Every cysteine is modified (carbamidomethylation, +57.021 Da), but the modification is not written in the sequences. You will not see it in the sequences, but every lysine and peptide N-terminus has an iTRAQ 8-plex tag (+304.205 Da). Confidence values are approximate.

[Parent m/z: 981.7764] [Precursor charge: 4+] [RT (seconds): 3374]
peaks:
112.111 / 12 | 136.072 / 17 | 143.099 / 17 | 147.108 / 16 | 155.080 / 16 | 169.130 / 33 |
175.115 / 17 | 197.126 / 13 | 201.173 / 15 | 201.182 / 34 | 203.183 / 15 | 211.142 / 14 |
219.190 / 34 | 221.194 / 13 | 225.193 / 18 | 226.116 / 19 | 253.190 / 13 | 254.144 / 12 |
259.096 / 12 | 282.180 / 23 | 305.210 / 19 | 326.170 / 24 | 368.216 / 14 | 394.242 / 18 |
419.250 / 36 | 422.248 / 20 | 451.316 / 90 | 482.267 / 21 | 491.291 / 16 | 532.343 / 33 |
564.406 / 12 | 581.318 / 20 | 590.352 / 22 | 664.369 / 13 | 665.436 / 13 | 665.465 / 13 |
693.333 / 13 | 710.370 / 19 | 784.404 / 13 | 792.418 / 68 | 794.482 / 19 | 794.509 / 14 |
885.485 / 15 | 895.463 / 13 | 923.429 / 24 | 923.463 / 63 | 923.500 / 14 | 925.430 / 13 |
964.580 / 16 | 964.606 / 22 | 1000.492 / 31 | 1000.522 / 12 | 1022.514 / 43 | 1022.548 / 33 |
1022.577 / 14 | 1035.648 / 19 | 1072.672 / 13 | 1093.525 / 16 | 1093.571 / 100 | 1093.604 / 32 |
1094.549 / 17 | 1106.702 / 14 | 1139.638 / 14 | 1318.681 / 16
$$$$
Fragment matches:
282.18  internal-PLA
419.25  b1
451.32  y1
532.34  b2
564.41  y2
792.42  b4
794.48  y4
923.46  b5
964.61  y6
1022.55  b6
1035.65  y7
1093.57  b7
1318.68  b10
Assignment: NIMEMVAPAGPVYQAGTLSGNPLAMAAGIETLK (90%)
Formula: C159[13C]14H287N43[15N]2O51S3; Order taken from the database: M3-E4, P8-G10, P11-A26, G28-I29, E30-T31

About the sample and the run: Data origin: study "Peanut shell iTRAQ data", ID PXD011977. The biological material was derived from Arachis hypogaea. Protease for the digest: trypsin. Which instrument? TripleTOF 5600.